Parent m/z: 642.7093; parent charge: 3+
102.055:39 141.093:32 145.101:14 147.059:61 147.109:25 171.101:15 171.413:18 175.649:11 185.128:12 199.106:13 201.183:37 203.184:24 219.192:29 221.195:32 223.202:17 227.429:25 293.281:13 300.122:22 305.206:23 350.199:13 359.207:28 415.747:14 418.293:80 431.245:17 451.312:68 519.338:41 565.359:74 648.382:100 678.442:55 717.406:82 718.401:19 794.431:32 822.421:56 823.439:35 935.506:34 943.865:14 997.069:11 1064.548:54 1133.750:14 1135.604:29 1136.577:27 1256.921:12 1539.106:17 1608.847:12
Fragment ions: b3 = 648.382; b1 = 418.293; y2 = 565.359; y1 = 451.312; b4 = 822.421; y3 = 678.442; b6 = 1064.548; b2 = 519.338; immonium E = 102.055; b5 = 935.506; a4 = 794.431; b7 = 1135.604; int AI = 185.128
Leading candidate: [+304.2054]-LTEC[+71.0371]LEAILNK[+304.2054] (0.90)
Mods: an iTRAQ 8-plex tag on the N-terminus, propionamide on C4 and an iTRAQ 8-plex tag on K11
Error: -2.9 ppm
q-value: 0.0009
Residues the ladder does not order: none

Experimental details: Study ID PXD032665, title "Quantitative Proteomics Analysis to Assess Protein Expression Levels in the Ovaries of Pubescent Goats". The specimen is from Capra hircus. Experimental condition: strain: Anhui white goat; material: ovary; itraq mix: prepubertal and pubertal ovaries. Proteolysis was carried out with trypsin. Acquisition instrument: Q Exactive HF.